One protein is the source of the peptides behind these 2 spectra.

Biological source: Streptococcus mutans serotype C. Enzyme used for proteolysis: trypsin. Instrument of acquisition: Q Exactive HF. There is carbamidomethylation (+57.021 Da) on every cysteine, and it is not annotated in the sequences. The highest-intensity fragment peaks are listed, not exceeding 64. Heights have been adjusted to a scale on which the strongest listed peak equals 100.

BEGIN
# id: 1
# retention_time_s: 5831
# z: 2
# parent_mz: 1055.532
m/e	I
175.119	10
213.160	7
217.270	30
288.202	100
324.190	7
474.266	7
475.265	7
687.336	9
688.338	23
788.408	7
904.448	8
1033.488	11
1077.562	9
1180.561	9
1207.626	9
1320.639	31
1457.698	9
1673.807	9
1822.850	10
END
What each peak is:
mz,ion
175.119,y_1 +R
288.202,y_2 +I
474.266,y_4 +AD
1077.562,y_9
1320.639,y_11 +NE
1457.698,y_12 +H
324.190,b_3 +(pyro)-QVI
904.448,b_8
1033.488,b_9 +E
1180.561,b_10 +F
1822.850,b_16
213.160,int VI
Interpretation: (pyro)-QVILTDHNEFQQSIADIR
Conf.: very strong

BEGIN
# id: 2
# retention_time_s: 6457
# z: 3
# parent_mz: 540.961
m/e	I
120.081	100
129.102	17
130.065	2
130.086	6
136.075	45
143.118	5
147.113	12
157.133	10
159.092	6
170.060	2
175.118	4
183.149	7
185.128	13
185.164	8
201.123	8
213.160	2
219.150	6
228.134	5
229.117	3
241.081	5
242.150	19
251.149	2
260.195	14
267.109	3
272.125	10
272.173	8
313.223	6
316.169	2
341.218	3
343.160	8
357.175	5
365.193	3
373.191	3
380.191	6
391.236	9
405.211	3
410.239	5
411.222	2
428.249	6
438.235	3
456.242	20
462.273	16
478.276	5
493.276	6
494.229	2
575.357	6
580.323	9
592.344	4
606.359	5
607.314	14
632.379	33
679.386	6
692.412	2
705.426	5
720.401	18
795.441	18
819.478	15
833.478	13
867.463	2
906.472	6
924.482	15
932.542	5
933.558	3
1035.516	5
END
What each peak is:
mz,ion
147.113,y_1 +K
260.195,y_2 +L
391.236,y_3 +M
462.273,y_4 +A
575.357,y_5 +L
632.379,y_6 +G
795.441,y_7 +Y
924.482,y_8 +E
185.128,b_2 +IA
242.150,b_3 +G
341.218,b_4 +V
456.242,b_5 +D
129.102,y_1-H2O
130.086,y_1-NH3
906.472,y_8-H2O
1035.516,y_9-NH3
438.235,b_5-H2O
157.133,a_2
313.223,a_4
428.249,a_5
201.123,int DL-CO
228.134,int AGV
229.117,int DL
272.125,int GVD
316.169,int LAM
343.160,int AGVD
357.175,int DLQ
373.191,int GLAM
405.211,int YGLA
136.075,imm(Y)
Interpretation: IAGVDLQEYGLAMLK
Conf.: very strong

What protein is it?
Probable manganese-dependent inorganic pyrophosphatase (ppaC, O68579).

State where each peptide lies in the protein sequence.
QVILTDHNEFQQSIADIR (71-88), IAGVDLQEYGLAMLK (173-187).

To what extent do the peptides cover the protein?
Residues covered: 33; residues in the protein: 310; coverage: 11%.